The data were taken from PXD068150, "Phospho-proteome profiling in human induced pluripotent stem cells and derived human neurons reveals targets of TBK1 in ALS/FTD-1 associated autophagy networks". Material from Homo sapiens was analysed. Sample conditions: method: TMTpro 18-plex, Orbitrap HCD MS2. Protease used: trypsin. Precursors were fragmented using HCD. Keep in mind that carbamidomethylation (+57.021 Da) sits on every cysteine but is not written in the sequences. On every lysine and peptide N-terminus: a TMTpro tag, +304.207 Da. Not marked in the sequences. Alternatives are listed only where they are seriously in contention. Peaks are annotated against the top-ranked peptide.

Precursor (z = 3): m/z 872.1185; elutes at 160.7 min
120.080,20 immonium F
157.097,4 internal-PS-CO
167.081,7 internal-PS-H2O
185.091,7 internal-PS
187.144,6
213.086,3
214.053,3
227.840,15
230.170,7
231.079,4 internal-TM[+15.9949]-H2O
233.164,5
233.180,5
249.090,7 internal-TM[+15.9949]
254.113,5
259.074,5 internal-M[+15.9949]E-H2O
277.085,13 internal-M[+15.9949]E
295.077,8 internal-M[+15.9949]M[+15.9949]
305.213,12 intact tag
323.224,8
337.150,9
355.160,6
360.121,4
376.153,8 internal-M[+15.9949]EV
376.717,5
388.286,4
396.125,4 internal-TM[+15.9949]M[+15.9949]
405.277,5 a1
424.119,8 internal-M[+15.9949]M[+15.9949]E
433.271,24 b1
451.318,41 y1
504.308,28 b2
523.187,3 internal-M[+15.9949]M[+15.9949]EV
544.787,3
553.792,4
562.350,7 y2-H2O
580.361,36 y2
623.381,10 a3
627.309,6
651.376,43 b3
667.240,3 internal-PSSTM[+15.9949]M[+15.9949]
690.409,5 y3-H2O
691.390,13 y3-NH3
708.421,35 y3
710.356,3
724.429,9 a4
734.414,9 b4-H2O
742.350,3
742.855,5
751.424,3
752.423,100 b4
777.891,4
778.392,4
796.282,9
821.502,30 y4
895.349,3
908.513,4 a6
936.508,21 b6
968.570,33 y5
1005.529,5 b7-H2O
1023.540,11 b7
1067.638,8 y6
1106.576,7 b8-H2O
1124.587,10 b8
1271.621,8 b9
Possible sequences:
* QAFTPSSTM[+15.9949]M[+15.9949]EVFLQEK	99%
Error: +0.8 ppm
Explained intensity: 82%
Bonds covered: 14 of 16
Taxon: Homo sapiens